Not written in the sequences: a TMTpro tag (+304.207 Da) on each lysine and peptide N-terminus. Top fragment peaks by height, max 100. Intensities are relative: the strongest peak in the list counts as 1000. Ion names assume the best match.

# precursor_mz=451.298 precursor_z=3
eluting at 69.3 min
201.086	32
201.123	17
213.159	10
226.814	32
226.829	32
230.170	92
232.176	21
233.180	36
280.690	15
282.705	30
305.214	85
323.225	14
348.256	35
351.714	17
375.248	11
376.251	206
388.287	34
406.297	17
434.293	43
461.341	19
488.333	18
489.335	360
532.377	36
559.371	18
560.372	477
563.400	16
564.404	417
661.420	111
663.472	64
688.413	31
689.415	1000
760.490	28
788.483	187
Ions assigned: 564.404 -> y2 +IK, 282.705 -> y2^2, 663.472 -> y3 +V, 376.251 -> b1 +A, 489.335 -> b2 +L, 560.372 -> b3 +A, 689.415 -> b4 +E, 788.483 -> b5 +V, 434.293 -> y1-NH3, 348.256 -> a1, 461.341 -> a2, 532.377 -> a3, 661.420 -> a4, 760.490 -> a5, 201.086 -> internal AE, 213.159 -> internal VI, 305.214 -> cleaved tag
Match: ALAEVIK (weak) / ALAEVLK (very weak)
The I/L forms fit the peaks equally well.
Precursor neutral mass: 1350.872 Da

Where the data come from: The origin of the sample is Bdellovibrio bacteriovorus HD100. Experimental condition: strain: HD100 and K-12 MG1655; material: cell pellet; genotype: wild type; medium: Ca/HEPES buffer. Proteolysis was carried out with trypsin. Spectra were acquired on Orbitrap Fusion Lumos.